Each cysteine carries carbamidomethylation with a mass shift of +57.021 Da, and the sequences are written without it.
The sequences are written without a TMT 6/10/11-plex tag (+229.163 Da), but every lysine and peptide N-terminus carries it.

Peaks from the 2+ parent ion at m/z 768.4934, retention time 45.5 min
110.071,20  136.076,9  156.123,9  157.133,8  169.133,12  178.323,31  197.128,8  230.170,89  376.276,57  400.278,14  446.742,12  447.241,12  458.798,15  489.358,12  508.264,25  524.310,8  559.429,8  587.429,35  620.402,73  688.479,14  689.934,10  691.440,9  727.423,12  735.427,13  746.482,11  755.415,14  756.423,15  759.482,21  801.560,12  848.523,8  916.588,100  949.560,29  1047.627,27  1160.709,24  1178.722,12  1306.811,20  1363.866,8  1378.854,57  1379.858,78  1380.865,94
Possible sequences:
  KTLDMIK, 0.99
Modified residues: only the fixed ones; Formula: C61[13C]12H129N12[15N]3O17S; Calculated monoisotopic mass: 1534.9725 Da; Measured neutral mass: 1534.972 Da; Order taken from the database: none
Fragment matches:
110.071,20(unassigned)  136.076,9(unassigned)  156.123,9(unassigned)  157.133,8(unassigned)  169.133,12(unassigned)  178.323,31(unassigned)  197.128,8(unassigned)  230.170,89(tag ion)  376.276,57(y1)  400.278,14(unassigned)  446.742,12(unassigned)  447.241,12(unassigned)  458.798,15(b4++)  489.358,12(y2)  508.264,25(unassigned)  524.310,8(unassigned)  559.429,8(a1)  587.429,35(b1)  620.402,73(y3)  688.479,14(b2)  689.934,10(unassigned)  691.440,9(unassigned)  727.423,12(unassigned)  735.427,13(y4)  746.482,11(unassigned)  755.415,14(unassigned)  756.423,15(unassigned)  759.482,21(precursor-H2O++)  801.560,12(b3)  848.523,8(unassigned)  916.588,100(b4)  949.560,29(y6)  1047.627,27(b5)  1160.709,24(b6)  1178.722,12(unassigned)  1306.811,20(unassigned)  1363.866,8(unassigned)  1378.854,57(unassigned)  1379.858,78(unassigned)  1380.865,94(unassigned)

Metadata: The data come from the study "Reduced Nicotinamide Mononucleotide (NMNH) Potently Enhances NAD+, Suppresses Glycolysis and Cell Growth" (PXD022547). The material is from Homo sapiens. Digestion of the proteins employed trypsin. Note that the data were acquired on Orbitrap Fusion Lumos with HCD fragmentation.